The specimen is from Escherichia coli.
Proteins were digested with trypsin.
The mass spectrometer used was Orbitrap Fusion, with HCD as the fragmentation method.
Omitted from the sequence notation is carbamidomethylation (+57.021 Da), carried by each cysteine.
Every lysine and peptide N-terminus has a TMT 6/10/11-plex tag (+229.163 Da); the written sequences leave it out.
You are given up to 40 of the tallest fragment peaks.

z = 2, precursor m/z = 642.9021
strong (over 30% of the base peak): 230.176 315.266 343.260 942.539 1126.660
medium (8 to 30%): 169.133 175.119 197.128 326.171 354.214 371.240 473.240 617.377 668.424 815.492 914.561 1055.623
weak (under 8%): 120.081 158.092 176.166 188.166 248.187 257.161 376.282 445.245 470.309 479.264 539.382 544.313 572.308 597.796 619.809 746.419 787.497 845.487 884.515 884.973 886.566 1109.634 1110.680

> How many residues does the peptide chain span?
Residue count: 9.

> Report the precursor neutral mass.
Multiplying (m/z − 1.00728) by 2 gives a neutral mass of 1283.790 Da.

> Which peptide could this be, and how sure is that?
LPVEFVPVR
Confidence in the match: confident

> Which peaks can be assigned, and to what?
- 175.119: y1
- 371.240: y3
- 470.309: y4
- 617.377: y5
- 746.419: y6
- 845.487: y7
- 942.539: y8
- 539.382: b3
- 668.424: b4
- 815.492: b5
- 914.561: b6
- 1110.680: b8
- 158.092: y1-NH3
- 257.161: y2-NH3
- 354.214: y3-NH3
- 787.497: a5
- 886.566: a6
- 169.133: int. PV-CO
- 197.128: int. PV
- 326.171: int. PVE
- 473.240: int. PVEF
- 572.308: int. PVEFV
- 120.081: imm(F)

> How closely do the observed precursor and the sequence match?
The theoretical m/z is 642.8975, which gives an error of +7.2 ppm.

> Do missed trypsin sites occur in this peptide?
No missed cleavages.